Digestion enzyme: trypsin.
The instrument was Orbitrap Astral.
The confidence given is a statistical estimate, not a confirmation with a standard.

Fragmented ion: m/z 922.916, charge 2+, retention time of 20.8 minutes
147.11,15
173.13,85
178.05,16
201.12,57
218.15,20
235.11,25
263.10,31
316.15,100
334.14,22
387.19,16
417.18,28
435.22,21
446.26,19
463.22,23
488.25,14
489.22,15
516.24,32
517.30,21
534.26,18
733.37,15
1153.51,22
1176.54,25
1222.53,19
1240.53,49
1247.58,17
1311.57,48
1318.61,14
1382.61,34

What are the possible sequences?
{"TVDFAASDSAM(+15.99)SEADIAK": 0.99}

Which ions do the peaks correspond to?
{"y1": 147.11, "y2": 218.15, "y4": 446.26, "y5": 517.30, "y7": 733.37, "y11": 1153.51, "y12": 1240.53, "y13": 1311.57, "y14": 1382.61, "b2": 201.12, "b3": 316.15, "b4": 463.22, "b5": 534.26, "y12-CH4SO": 1176.54, "y12-H2O": 1222.53, "y13-CH4SO": 1247.58, "y14-CH4SO": 1318.61, "b5-H2O": 516.24, "a2": 173.13, "a4": 435.22, "internal DF-CO": 235.11, "internal DF": 263.10, "internal DFA": 334.14}